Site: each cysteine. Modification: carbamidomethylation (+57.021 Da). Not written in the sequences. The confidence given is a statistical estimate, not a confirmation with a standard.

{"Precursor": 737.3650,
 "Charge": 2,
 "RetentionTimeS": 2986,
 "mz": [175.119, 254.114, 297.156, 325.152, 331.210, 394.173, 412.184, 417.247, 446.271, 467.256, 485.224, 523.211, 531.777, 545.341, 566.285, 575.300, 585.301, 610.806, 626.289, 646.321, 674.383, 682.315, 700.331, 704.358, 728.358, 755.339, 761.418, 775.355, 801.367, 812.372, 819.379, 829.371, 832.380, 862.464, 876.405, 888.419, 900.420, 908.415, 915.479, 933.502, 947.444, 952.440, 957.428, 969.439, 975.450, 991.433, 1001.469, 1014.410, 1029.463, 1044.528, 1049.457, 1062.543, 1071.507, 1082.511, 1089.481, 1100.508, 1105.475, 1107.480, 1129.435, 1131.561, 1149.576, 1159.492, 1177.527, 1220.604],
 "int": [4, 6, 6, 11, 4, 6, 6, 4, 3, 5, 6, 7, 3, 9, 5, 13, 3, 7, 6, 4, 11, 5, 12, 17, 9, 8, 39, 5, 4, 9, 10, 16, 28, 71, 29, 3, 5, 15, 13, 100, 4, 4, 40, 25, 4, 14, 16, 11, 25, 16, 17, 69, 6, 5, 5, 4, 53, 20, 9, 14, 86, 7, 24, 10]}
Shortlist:
1. (-17.03)-QAAASEATSEKLER [confident]
Modified residues: cyclisation to pyroglutamate on the N-terminus
Monoisotopic mass: 1472.7107 Da
Mass error: +3.2 ppm
Explained intensity: 50%
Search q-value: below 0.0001
Stretches of unproven order: Q1-A3, L12-E13
Marked peaks: 175.119 -> y1, 254.114 -> b3, 297.156 -> a4, 325.152 -> b4, 394.173 -> b5-H2O, 412.184 -> b5, 417.247 -> y3, 467.256 -> y8²⁺, 523.211 -> b6-H2O, 531.777 -> y9²⁺, 545.341 -> y4, 566.285 -> y10-H2O²⁺, 610.806 -> y11²⁺, 674.383 -> y5, 728.358 -> prec-H2O²⁺, 761.418 -> y6, 862.464 -> y7, 933.502 -> y8, 1044.528 -> y9-H2O, 1062.543 -> y9, 1131.561 -> y10-H2O, 1149.576 -> y10, 1220.604 -> y11

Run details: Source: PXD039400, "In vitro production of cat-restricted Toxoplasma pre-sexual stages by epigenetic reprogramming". Species in the dataset: Homo sapiens and Toxoplasma gondii RH. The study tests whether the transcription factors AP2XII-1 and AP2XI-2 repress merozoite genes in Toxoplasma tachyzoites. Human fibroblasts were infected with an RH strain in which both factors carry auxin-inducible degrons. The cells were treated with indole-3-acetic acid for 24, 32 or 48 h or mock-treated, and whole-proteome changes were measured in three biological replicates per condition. Experimental condition: strain: RH AP2XII-1 mAID / AP2XI-2 mAID; material: infected human foreskin fibroblast cells; genotype: AP2XII-1 and AP2XI-2 conditional double knockdown (auxin-inducible degron); treatment: indole-3-acetic acid (AP2 depletion); time: 48 h; medium: DMEM with 10% fetal bovine serum. Proteins were subjected to digestion with trypsin. Instrument = Q Exactive HF.